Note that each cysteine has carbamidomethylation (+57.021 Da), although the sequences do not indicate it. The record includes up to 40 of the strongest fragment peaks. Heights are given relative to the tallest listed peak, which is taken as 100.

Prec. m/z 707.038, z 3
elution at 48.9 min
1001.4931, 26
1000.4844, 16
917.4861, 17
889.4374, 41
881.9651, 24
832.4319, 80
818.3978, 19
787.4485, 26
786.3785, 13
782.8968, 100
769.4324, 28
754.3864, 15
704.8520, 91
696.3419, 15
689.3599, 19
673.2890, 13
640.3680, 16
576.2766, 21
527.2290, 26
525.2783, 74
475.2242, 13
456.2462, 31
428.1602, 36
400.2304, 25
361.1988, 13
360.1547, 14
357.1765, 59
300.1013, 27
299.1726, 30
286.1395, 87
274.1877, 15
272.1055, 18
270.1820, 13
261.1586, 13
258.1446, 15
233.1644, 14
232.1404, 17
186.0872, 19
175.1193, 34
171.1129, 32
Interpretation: ADVAVVGVPFDSGVSYRPGAR
Confidence: 90%
Chemical formula: C94H147N27O29; Intensity explained: 60%; Bonds covered: 9 of 20; Protein: Agmatinase (speB, A0ABY6I5F6); Position in protein: 37-57; Organism: Streptomyces peucetius; Neutral mass: 2118.092 Da; Stretches of unproven order: A1-V3, P9-D11, S12-R17, P18-A20
Assigned peaks: 171.1129 -> int. VA | 175.1193 -> y1 | 258.1446 -> a3 | 270.1820 -> int. VAV | 286.1395 -> b3 | 357.1765 -> b4 | 360.1547 -> int. PFD | 400.2304 -> y4 | 456.2462 -> b5 | 525.2783 -> y10++ | 696.3419 -> y13-NH3++ | 704.8520 -> y13++ | 754.3864 -> y14++ | 782.8968 -> y15++ | 832.4319 -> y16++ | 881.9651 -> y17++ | 917.4861 -> y18++

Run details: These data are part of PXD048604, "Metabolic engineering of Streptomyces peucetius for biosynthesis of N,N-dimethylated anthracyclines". The sample derives from Streptomyces peucetius subsp. caesius. The digestion used trypsin. Instrument used: Q Exactive HF. Fragmentation used: HCD.